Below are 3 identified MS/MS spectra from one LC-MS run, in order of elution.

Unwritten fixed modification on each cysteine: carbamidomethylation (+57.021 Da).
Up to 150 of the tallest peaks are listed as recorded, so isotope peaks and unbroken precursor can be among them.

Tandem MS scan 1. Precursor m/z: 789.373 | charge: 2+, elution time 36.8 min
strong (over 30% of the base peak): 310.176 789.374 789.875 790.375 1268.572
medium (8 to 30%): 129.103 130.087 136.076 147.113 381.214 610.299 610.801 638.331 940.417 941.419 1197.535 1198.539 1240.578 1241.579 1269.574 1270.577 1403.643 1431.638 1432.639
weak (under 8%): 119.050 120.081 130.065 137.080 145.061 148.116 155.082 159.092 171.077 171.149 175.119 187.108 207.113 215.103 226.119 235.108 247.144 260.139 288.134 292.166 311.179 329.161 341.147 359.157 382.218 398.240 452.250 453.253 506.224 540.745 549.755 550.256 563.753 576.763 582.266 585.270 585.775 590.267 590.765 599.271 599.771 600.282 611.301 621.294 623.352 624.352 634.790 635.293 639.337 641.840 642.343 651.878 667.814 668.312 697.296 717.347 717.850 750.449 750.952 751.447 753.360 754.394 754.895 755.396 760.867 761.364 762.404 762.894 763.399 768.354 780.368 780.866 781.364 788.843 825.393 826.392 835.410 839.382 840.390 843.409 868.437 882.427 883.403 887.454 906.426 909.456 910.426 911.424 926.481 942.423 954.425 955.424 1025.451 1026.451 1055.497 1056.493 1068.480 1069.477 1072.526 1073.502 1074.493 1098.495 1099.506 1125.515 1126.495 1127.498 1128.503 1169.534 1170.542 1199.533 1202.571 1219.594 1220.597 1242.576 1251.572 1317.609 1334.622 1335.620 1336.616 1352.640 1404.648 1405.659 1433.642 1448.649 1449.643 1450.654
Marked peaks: 147.113 y1 +K, 310.176 y2 +Y, 381.214 y3 +A, 452.250 y4 +A, 638.331 y5 +W, 753.360 y6 +D, 909.456 y7 +R, 1072.526 y8 +Y, 1219.594 y9 +F, 610.299 y9^2+, 1334.622 y10 +D, 667.814 y10^2+, 717.347 y11^2+ +V, 760.867 y12^2+ +S, 145.061 b2 +GS, 359.157 b4 +VD, 506.224 b5 +F, 825.393 b7 +YR, 940.417 b8 +D, 1126.495 b9 +W, 563.753 b9^2+, 1197.535 b10 +A, 599.271 b10^2+, 1268.572 b11 +A, 634.790 b11^2+, 1431.638 b12 +Y, 129.103 y1-18, 130.087 y1-17, 292.166 y2-18, 1055.497 y8-17, 1202.571 y9-17, 226.119 b3-18, 341.147 b4-18, 590.267 b10-18^2+, 1098.495 a9, 1169.534 a10, 1240.578 a11, 1403.643 a12, 780.368 precursor-18^2+, 780.866 precursor-17^2+, 789.374 precursor^2+, 187.108 internal SV, 207.113 internal AY-28, 215.103 internal VD, 235.108 internal AY, 329.161 internal WAA, 582.266 internal DFYR, 120.081 immonium F, 136.076 immonium Y, 159.092 immonium W, 137.080 immonium Y isotope, 148.116 y1 isotope, 311.179 y2 isotope, 382.218 y3 isotope, 453.253 y4 isotope, 590.765 b10-18^2+ isotope, 599.771 b10^2+ isotope, 610.801 y9^2+ isotope, 611.301 y9^2+ 2nd isotope, 635.293 b11^2+ isotope, 639.337 y5 isotope, 668.312 y10^2+ isotope, 717.850 y11^2+ isotope, 761.364 y12^2+ isotope, 781.364 precursor-17^2+ isotope, 789.875 precursor^2+ isotope, 790.375 precursor^2+ 2nd isotope, 826.392 b7 isotope, 941.419 b8 isotope, 942.423 b8 2nd isotope, 1056.493 y8-17 isotope, 1099.506 a9 isotope, 1127.498 b9 isotope, 1128.503 b9 2nd isotope, 1170.542 a10 isotope, 1198.539 b10 isotope, 1199.533 b10 2nd isotope, 1220.597 y9 isotope, 1241.579 a11 isotope, 1242.576 a11 2nd isotope, 1269.574 b11 isotope, 1270.577 b11 2nd isotope, 1335.620 y10 isotope, 1336.616 y10 2nd isotope, 1404.648 a12 isotope, 1405.659 a12 2nd isotope, 1432.639 b12 isotope, 1433.642 b12 2nd isotope
Interpretation: GSVDFYRDWAAYK (0.99)
PTMs: none
Chemical formula: C74H100N18O21
Species: Homo sapiens

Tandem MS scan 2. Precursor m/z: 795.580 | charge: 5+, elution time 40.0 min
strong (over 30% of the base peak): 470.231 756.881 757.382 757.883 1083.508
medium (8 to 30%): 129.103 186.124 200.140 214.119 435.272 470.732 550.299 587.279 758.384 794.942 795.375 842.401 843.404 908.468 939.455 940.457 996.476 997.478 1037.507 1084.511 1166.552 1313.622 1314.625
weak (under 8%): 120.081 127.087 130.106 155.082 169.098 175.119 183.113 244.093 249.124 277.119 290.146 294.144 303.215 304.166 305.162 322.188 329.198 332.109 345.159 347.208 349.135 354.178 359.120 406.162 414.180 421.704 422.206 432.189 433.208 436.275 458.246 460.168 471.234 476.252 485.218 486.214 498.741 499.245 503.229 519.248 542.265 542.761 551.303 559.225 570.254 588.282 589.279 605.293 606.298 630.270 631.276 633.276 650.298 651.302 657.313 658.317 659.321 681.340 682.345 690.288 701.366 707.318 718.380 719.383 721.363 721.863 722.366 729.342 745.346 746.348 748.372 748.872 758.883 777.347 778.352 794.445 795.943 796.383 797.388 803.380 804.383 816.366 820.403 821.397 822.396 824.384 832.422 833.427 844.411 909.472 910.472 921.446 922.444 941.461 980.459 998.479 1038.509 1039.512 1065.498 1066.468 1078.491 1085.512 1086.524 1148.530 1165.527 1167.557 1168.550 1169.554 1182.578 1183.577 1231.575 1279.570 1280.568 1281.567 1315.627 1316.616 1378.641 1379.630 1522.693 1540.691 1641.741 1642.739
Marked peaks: 175.119 y1 +R, 290.146 y2 +D, 587.279 y5 +PAE, 294.144 y5^2+, 658.317 y6 +A, 745.346 y7 +S, 842.401 y8 +P, 421.704 y8^2+, 939.455 y9 +P, 470.231 y9^2+, 996.476 y10 +G, 498.741 y10^2+, 1083.508 y11 +S, 1182.578 y12 +V, 1540.691 y15 +DDQ, 1641.741 y16 +T, 570.254 y5-17, 824.384 y8-18, 921.446 y9-18, 1065.498 y11-18, 332.109 internal TDD, 345.159 internal NVM, 359.120 internal DDQ, 432.189 internal NVMS, 460.168 internal TDDQ, 120.081 immonium F, 422.206 y8^2+ isotope, 470.732 y9^2+ isotope, 471.234 y9^2+ 2nd isotope, 499.245 y10^2+ isotope, 588.282 y5 isotope, 659.321 y6 isotope, 746.348 y7 isotope, 843.404 y8 isotope, 844.411 y8 2nd isotope, 922.444 y9-18 isotope, 940.457 y9 isotope, 941.461 y9 2nd isotope, 997.478 y10 isotope, 998.479 y10 2nd isotope, 1084.511 y11 isotope, 1085.512 y11 2nd isotope, 1086.524 y11 3rd isotope, 1183.577 y12 isotope, 1642.739 y16 isotope
Interpretation: AFDPLKNQDEINKNVMSAFGLTDDQVSGPPSAPAEDR (0.90)
PTMs: none
Chemical formula: C170H265N47O61S
Species: Homo sapiens

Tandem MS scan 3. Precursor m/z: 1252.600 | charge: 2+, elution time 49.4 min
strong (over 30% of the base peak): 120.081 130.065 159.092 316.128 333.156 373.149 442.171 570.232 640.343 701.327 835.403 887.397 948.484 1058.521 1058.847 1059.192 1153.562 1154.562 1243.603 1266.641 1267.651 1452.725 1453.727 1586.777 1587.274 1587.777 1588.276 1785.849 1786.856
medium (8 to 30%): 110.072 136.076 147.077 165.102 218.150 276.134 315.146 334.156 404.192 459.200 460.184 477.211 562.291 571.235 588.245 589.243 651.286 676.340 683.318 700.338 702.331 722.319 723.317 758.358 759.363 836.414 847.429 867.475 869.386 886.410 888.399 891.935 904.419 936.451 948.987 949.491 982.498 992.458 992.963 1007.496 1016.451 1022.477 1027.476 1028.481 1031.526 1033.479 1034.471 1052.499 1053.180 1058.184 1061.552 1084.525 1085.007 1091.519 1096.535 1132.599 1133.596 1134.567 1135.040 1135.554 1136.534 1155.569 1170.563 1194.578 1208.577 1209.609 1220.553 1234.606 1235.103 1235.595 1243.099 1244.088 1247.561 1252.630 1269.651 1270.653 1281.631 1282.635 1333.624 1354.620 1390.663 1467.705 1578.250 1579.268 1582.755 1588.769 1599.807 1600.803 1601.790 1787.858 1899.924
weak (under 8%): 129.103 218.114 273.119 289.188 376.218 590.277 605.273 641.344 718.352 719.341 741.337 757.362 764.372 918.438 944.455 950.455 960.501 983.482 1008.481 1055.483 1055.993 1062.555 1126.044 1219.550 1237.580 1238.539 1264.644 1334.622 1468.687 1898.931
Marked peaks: 147.077 y1 +Q, 218.114 y2 +A, 640.343 y6, 867.475 y8 +NI, 982.498 y9 +D, 1096.535 y10 +N, 1153.562 y11 +G, 1266.641 y12 +L, 1452.725 y13 +W, 1599.807 y14 +F, 1785.849 y16 +GE, 1898.931 y17 +L, 333.156 b3 +QGF, 477.211 b5 +GS, 605.273 b6 +Q, 718.352 b7 +L, 904.419 b9 +GE, 1136.534 y11-17, 1582.755 y14-17, 315.146 b3-18, 316.128 b3-17, 373.149 b4-17, 459.200 b5-18, 460.184 b5-17, 588.245 b6-17, 700.338 b7-18, 701.327 b7-17, 757.362 b8-18, 886.410 b9-18, 887.397 b9-17, 1033.479 b10-18, 1219.550 b11-18, 1333.624 b12-17, 992.458 b18-17^2+, 1027.476 b19-18^2+, 1084.525 b20-17^2+, 1135.040 b21-17^2+, 1170.563 b22-17^2+, 1243.099 precursor-18^2+, 1243.603 precursor-17^2+, 273.119 internal GSQ, 334.156 internal FW, 110.072 immonium H, 120.081 immonium F, 159.092 immonium W, 589.243 b6-17 isotope, 641.344 y6 isotope, 702.331 b7-17 isotope, 888.399 b9-17 isotope, 992.963 b18-17^2+ isotope, 1154.562 y11 isotope, 1155.569 y11 2nd isotope, 1220.553 b11-18 isotope, 1267.651 y12 isotope, 1334.622 b12-17 isotope, 1453.727 y13 isotope, 1600.803 y14 isotope, 1786.856 y16 isotope, 1787.858 y16 2nd isotope, 1899.924 y17 isotope
Interpretation: QGFGSQLGEFWLGNDNIHALTAQ via the M+1 peak (0.90)
PTMs: none
Chemical formula: C112H163N31O35
Species: Homo sapiens

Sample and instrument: The sample material stems from Homo sapiens. Dissociation method: HCD.